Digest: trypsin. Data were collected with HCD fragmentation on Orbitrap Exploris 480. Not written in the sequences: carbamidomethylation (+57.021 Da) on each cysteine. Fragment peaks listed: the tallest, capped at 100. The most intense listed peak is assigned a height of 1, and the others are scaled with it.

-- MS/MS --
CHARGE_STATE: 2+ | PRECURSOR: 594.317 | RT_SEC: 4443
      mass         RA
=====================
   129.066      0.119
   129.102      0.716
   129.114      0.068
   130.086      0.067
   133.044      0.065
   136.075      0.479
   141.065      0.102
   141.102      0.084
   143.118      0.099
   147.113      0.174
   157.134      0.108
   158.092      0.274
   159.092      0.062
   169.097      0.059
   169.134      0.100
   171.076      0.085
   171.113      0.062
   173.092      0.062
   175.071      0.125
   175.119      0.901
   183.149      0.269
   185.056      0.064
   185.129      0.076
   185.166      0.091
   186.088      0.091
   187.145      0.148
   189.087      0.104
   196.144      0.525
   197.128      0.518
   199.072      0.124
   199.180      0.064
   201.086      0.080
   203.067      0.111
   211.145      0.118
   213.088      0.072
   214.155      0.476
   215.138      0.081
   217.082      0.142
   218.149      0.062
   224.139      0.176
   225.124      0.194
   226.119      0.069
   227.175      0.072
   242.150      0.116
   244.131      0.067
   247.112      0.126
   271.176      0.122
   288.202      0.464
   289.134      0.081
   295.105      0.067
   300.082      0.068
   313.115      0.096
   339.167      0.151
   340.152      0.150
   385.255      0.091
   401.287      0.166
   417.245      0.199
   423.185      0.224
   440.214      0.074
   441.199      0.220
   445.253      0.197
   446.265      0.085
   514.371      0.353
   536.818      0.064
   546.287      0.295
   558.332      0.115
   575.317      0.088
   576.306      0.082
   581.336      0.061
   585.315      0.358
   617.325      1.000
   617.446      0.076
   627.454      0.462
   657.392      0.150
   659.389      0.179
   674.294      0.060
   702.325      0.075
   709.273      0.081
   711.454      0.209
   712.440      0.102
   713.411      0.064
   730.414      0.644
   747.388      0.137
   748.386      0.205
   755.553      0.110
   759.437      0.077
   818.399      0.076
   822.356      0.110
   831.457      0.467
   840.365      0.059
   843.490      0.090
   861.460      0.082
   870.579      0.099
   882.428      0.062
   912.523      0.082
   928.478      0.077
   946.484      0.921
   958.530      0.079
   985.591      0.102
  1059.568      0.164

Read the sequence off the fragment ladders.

Precursor (2+) at m/z 594.317: neutral mass 1186.619 Da.

y-ion ladder, read starting at the C-terminus, from H2O plus a proton (19.018):
y1 175.119: +156.101 = R
y2 288.202: +113.083 = L/I
y3 417.245: +129.043 = E
y4 546.287: +129.042 = E
y5 617.325: +71.038 = A
y6 730.414: +113.089 = L/I
y7 831.457: +101.043 = T
y8 946.484: +115.027 = D
y9 1059.568: +113.084 = L/I
Between the last y ion and the whole peptide (MH+): 128.06 = Q

The peptide matched here is QLDTLAEELR; its mass is calculated as 1186.619 Da. Caveat: nothing in these steps tells L from I.

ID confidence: almost certain, 99%
Ions assigned: 175.119 -> y_1 +R | 288.202 -> y_2 +L | 417.245 -> y_3 +E | 546.287 -> y_4 +E | 617.325 -> y_5 +A | 730.414 -> y_6 +L | 831.457 -> y_7 +T | 946.484 -> y_8 +D | 1059.568 -> y_9 +L | 242.150 -> b_2 +QL | 158.092 -> y_1-NH3 | 271.176 -> y_2-NH3 | 928.478 -> y_8-H2O | 224.139 -> b_2-H2O | 225.124 -> b_2-NH3 | 339.167 -> b_3-H2O | 340.152 -> b_3-NH3 | 440.214 -> b_4-H2O | 441.199 -> b_4-NH3 | 882.428 -> b_8-H2O | 214.155 -> a_2 | 585.315 -> precursor-H2O^2 | 157.134 -> LA-CO internal | 173.092 -> AE-CO internal | 185.129 -> LA internal | 187.145 -> TL-CO internal | 189.087 -> DT-CO internal | 197.128 -> TL-H2O internal | 199.072 -> DT-H2O internal | 201.086 -> AE internal | 215.138 -> TL internal | 217.082 -> DT internal | 129.114 -> Imm-R